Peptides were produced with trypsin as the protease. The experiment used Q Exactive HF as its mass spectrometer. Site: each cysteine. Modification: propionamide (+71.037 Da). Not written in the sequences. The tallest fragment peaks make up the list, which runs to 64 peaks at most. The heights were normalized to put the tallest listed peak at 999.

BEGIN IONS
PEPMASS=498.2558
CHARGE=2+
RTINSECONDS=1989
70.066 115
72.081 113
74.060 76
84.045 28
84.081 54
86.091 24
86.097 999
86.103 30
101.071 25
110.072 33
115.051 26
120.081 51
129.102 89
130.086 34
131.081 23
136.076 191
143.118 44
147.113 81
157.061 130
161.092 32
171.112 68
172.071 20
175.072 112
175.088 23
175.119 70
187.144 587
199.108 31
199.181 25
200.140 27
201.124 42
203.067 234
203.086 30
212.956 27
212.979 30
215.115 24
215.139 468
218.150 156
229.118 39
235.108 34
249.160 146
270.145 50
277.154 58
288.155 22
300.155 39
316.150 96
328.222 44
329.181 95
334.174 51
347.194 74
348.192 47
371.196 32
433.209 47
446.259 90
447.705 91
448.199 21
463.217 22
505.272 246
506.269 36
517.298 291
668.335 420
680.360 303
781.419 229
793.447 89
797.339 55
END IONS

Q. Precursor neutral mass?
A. 994.497 Da = 2 × (m/z − 1.00728).

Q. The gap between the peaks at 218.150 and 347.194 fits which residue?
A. Spacing 129.044 -> glutamate (E), residue mass 129.043.

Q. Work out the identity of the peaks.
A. 72.081 imm(V), 84.045 imm(E-H2O), 84.081 imm(K-NH3), 86.097 imm(L/I), 129.102 y1-H2O, 130.086 y1-NH3, 136.076 imm(Y), 143.118 int(AV-CO), 147.113 y1, 171.112 int(AV), 175.072 a2, 200.140 y2-H2O, 201.124 y2-NH3, 203.067 b2, 218.150 y2, 229.118 int(DL), 235.108 int(YA), 249.160 int(LY-CO), 277.154 int(LY), 288.155 a3, 300.155 int(AVE), 316.150 b3, 329.181 y3-H2O, 334.174 int(YAV), 347.194 y3, 348.192 int(LYA), 446.259 y4, 463.217 int(DLYA), 517.298 y5, 680.360 y6, 793.447 y7

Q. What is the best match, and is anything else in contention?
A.
  SDLYAVEAK [99%]

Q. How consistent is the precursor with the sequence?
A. m/z (calc) = 498.2558; error = -0.1 ppm.

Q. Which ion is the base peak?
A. m/z 86.097 is assigned as imm(L/I), that is, the immonium ion of leucine or isoleucine.